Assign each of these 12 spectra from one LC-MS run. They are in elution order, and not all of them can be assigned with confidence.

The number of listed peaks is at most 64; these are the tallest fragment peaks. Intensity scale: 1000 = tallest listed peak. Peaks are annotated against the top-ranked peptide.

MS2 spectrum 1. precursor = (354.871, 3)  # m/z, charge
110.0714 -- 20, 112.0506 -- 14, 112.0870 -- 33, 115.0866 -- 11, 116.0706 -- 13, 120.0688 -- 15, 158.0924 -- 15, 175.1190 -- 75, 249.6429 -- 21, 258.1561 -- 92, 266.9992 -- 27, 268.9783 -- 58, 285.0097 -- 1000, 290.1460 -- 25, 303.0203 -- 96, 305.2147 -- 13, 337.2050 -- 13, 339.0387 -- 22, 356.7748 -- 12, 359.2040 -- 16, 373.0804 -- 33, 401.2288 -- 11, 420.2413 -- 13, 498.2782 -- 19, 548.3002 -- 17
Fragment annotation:
y1	175.12
y4++	258.16
b3	548.30
b5++	401.23
y1-NH3	158.09
y4-NH3	498.28
y4-NH3++	249.64
immonium R-NH3	112.09
whole tag	305.21
Possible sequences:
- [TMTpro]-GDAPRSR (weak)

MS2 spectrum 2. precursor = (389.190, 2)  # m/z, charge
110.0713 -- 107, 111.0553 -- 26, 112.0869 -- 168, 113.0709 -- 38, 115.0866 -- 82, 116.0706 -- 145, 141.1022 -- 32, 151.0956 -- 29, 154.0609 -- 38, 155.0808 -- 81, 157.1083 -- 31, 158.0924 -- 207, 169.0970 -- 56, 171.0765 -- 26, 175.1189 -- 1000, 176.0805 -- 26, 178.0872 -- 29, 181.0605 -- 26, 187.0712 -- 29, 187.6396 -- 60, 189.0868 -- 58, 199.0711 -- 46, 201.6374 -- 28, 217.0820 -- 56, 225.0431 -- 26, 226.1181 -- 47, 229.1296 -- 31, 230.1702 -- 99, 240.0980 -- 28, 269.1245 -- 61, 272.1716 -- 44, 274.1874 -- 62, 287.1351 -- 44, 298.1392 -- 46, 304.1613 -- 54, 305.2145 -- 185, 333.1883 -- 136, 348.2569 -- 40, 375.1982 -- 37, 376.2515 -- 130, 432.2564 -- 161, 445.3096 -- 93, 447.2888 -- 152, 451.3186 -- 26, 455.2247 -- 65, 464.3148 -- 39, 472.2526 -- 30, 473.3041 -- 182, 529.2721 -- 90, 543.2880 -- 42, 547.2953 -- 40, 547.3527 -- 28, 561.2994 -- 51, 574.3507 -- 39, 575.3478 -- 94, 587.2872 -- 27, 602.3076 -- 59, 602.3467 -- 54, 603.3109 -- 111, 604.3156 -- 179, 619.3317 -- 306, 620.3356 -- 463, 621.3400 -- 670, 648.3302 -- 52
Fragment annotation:
y1	175.12
y3	333.19
y4	432.26
y5	561.30
y6	648.33
b2	217.08
y1-H2O	157.11
y1-NH3	158.09
y2-NH3	229.13
y5-H2O	543.29
b2-H2O	199.07
a2	189.09
immonium R-NH3	112.09
Possible sequences:
- [Acetyl]-SSEVSAR (strong)
Chemical formula: C30H52N10O14 | Stretches of unproven order: S5-A6

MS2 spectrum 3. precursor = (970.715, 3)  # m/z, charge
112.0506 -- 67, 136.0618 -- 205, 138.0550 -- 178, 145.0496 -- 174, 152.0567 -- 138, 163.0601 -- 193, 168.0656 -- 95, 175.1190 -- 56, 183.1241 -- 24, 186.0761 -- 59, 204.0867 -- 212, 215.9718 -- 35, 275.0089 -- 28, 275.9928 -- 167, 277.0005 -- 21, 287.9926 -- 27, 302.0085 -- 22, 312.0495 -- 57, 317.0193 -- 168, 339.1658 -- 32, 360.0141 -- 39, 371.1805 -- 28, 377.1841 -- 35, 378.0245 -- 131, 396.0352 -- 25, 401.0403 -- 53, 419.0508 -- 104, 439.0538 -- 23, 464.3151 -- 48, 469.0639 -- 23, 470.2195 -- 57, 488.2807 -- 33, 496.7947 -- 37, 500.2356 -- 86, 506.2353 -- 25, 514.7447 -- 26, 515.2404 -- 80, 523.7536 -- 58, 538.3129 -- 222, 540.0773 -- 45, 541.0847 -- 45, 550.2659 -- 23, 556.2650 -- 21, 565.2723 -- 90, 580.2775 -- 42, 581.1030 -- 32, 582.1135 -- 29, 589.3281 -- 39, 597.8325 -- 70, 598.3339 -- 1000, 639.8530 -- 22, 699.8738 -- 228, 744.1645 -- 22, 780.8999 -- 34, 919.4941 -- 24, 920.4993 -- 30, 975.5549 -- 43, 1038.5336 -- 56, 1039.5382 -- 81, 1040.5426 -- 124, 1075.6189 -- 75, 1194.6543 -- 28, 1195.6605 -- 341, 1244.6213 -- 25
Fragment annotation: no ion series assigned
Possible sequences: no reliable match

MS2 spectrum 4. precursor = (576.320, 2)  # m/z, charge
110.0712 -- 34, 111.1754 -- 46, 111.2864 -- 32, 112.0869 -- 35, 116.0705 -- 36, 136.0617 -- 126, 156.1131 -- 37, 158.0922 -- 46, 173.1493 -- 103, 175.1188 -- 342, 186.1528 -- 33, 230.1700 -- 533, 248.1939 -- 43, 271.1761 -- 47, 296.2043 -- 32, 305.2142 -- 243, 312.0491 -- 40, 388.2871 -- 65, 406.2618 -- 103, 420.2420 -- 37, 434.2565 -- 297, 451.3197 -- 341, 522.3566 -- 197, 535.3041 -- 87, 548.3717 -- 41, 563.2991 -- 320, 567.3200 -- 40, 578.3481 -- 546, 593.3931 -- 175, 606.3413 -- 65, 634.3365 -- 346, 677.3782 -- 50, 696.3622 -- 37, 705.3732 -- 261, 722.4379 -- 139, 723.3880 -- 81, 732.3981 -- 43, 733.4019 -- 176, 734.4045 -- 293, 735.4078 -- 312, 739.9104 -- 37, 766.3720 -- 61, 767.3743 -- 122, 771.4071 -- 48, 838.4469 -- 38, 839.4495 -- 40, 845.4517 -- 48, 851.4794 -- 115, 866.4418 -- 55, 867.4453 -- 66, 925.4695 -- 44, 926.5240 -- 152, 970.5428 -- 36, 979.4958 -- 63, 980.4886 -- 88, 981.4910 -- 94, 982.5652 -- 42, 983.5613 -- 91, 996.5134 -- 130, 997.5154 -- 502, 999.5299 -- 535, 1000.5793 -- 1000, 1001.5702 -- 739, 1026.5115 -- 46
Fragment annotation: no ion series assigned
Possible sequences: unknown

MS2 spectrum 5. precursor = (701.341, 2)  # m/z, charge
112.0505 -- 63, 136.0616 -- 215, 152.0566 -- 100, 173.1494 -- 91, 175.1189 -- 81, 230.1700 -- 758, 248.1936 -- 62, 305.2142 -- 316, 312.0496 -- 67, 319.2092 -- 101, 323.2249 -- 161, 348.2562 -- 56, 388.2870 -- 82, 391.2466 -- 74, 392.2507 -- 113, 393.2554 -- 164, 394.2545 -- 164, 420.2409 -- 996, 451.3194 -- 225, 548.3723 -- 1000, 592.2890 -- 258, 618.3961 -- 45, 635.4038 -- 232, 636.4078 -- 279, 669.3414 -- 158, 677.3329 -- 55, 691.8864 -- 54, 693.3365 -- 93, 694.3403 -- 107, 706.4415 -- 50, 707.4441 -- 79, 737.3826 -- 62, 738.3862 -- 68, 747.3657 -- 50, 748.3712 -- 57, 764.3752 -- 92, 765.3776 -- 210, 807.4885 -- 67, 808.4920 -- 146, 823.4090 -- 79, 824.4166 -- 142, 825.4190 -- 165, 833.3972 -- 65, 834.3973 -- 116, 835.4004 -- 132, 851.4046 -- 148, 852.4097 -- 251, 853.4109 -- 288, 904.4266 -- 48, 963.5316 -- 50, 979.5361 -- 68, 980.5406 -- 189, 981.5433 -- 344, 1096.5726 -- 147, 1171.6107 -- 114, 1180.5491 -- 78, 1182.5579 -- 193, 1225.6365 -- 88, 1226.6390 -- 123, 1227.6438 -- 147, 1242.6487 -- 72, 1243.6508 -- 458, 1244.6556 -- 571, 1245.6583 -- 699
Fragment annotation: no ion series assigned
Possible sequences: unknown

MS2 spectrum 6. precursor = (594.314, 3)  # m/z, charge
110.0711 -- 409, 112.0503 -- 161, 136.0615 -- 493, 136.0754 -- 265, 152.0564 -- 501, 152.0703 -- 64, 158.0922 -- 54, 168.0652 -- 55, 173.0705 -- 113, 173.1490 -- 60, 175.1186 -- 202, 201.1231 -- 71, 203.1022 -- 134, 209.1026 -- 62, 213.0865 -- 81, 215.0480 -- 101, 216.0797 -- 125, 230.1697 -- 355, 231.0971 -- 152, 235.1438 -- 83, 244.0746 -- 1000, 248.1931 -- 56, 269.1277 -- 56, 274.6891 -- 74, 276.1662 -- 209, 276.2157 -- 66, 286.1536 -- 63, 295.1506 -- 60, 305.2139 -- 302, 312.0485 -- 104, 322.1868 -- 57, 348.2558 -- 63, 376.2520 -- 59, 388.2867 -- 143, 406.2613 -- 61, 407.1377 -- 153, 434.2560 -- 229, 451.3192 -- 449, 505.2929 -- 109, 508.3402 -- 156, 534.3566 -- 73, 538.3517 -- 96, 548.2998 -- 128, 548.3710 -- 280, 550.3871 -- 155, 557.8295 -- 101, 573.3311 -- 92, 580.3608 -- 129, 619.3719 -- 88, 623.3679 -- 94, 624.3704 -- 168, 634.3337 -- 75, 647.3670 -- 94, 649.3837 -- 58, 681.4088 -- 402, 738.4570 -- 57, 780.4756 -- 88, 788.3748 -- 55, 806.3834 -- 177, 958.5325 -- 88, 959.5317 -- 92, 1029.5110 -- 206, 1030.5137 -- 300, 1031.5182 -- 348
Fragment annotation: no ion series assigned
Possible sequences: unknown

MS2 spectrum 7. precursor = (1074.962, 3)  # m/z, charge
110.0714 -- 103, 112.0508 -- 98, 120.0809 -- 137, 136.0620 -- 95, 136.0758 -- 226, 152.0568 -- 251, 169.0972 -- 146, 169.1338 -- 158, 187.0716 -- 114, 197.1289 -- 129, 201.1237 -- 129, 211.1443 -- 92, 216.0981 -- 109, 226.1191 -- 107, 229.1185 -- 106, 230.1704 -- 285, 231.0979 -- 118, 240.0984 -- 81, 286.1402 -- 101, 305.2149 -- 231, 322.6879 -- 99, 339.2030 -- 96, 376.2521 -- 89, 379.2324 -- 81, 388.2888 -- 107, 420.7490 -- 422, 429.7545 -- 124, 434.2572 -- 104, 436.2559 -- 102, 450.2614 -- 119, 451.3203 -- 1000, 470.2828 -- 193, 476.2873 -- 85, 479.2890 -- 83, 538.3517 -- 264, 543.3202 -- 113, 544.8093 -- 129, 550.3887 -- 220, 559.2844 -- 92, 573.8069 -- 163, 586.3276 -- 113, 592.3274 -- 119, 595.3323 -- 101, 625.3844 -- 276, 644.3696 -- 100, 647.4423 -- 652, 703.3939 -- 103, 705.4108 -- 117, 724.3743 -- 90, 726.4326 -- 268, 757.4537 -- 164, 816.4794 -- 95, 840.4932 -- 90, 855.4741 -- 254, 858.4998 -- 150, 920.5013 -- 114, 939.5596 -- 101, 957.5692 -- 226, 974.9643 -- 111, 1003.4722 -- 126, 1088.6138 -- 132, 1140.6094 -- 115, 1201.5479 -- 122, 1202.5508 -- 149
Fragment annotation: no ion series assigned
Possible sequences: none found

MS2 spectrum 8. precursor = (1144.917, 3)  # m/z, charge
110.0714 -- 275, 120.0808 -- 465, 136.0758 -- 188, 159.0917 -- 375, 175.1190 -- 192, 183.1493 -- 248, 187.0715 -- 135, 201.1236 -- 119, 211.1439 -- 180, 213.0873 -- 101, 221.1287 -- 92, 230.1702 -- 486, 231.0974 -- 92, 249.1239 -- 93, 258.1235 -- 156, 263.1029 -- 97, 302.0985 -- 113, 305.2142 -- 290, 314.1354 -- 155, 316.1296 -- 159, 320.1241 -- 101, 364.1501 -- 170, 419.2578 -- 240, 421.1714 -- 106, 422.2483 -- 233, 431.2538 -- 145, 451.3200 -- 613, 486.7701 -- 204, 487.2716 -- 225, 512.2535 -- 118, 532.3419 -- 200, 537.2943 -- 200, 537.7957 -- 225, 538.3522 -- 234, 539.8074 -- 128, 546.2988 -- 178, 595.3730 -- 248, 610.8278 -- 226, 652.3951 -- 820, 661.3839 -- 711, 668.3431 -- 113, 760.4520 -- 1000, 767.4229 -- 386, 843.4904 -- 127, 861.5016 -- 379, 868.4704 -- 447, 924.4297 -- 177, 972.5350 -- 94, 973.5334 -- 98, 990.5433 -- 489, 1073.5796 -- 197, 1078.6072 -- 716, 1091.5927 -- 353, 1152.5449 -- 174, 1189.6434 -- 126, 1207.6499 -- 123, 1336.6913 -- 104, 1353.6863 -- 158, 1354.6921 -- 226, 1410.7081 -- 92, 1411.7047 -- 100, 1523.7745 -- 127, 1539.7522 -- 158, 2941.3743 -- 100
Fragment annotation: no ion series assigned
Possible sequences: no peptide assigned
Some peaks fit a peptide that may have been co-isolated: [TMTpro]-NLEVTETFDGEVSLAWEEPLTDGGSK[TMTpro] (3+), giving y1 451.32, b2 532.34, y2 538.35, y3 595.37, y4 652.40, b3 661.38, b4 760.45, y5 767.42, b5 861.50, y6 868.47, b6 990.54, y8 1078.61, b7 1091.59, y9 1207.65, y10 1336.69, b9 1353.69, b10 1410.71, b11 1539.75

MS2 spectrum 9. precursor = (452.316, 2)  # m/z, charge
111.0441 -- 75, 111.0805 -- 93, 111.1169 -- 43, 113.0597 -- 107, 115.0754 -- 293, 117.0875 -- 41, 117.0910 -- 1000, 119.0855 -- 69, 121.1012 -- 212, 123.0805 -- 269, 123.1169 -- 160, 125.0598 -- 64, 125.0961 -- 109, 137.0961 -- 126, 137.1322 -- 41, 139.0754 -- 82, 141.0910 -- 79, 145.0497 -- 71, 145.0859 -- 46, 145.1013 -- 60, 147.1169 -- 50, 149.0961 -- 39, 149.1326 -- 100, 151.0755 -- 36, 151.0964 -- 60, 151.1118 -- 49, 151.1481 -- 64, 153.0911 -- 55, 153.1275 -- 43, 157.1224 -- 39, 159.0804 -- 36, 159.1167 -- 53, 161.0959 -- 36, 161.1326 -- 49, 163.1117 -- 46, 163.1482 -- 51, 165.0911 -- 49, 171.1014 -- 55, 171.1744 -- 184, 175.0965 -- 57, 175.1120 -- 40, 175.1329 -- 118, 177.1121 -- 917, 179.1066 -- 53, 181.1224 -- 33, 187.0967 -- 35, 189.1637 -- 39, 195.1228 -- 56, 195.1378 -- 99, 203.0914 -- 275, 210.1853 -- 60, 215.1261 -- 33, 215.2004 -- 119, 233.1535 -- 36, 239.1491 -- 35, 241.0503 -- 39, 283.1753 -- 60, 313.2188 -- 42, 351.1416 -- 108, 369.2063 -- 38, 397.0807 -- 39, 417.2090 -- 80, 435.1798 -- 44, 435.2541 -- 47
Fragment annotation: no ion series assigned
Possible sequences: unidentified

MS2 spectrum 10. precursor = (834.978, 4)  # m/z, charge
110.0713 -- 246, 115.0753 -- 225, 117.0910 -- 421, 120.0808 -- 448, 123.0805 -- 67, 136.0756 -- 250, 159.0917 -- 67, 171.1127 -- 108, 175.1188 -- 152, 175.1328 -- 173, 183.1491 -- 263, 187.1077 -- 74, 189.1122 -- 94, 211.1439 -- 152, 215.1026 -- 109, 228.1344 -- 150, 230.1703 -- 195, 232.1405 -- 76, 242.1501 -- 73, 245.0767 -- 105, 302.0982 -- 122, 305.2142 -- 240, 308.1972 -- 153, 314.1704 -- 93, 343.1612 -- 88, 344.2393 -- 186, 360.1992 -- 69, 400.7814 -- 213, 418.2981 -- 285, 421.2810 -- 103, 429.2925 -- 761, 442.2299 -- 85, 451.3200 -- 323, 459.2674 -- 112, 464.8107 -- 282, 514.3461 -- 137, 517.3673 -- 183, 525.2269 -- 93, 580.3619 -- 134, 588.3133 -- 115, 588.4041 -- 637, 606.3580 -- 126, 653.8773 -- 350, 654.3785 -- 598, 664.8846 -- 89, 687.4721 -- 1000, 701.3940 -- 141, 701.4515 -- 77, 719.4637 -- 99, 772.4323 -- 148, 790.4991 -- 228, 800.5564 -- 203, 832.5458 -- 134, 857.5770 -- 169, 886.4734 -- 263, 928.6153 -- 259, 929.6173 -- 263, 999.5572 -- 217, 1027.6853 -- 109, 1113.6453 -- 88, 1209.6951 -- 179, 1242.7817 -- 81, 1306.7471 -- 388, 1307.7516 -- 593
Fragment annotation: no ion series assigned
Possible sequences: unidentified
Some peaks fit a peptide that may have been co-isolated: [TMTpro]-IVAVIGAVVDVQFDEGLPPILNALEVQGR (4+), giving y1 175.12, y2 232.14, y3 360.20, y4 459.27, b2 517.37, y5 588.31, b3 588.40, b4 687.47, y6 701.39, y7 772.43, b5 800.56, b6 857.58, y8 886.47, b7 928.62, y9 999.56, b8 1027.69, y11 1209.70, y12 1306.75

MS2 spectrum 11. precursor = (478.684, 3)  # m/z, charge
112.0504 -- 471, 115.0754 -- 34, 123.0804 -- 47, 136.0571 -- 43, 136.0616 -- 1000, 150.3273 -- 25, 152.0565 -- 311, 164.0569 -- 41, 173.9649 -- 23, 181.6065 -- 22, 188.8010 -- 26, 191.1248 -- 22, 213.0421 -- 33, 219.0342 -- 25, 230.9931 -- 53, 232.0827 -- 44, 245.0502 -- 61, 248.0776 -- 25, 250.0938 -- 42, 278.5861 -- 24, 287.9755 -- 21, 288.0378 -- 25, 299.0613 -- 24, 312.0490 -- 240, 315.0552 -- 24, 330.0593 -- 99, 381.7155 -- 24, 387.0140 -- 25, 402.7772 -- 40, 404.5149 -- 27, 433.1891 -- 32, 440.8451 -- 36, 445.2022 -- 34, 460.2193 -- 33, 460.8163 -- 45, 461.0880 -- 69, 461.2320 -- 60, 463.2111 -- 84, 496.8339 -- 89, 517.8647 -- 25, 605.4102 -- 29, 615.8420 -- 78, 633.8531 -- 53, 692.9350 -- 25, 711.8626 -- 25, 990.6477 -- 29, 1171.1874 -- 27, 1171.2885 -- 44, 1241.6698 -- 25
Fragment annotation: no ion series assigned
Possible sequences: unknown

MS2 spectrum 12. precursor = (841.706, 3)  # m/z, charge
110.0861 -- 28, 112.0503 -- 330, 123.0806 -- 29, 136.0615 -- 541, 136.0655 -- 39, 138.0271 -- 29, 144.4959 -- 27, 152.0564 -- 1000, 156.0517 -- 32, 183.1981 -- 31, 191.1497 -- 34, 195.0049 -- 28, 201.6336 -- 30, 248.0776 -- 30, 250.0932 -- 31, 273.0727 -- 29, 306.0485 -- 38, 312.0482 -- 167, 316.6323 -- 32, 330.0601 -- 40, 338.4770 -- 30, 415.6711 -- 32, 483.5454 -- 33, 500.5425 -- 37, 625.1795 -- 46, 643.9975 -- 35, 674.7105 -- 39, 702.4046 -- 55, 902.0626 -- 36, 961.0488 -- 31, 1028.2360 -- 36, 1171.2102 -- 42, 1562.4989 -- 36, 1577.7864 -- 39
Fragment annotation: no ion series assigned
Possible sequences: no peptide assigned

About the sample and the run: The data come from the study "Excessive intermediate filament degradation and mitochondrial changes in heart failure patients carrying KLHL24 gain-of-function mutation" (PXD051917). The origin of the sample is Homo sapiens. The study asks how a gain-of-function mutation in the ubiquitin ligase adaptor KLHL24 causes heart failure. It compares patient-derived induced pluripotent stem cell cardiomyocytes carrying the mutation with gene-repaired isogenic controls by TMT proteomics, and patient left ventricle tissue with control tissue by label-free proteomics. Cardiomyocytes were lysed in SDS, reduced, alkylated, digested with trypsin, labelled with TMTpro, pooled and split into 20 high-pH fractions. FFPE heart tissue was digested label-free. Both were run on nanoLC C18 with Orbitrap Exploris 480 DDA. Digested with trypsin. Data were collected with HCD fragmentation on Orbitrap Exploris 480.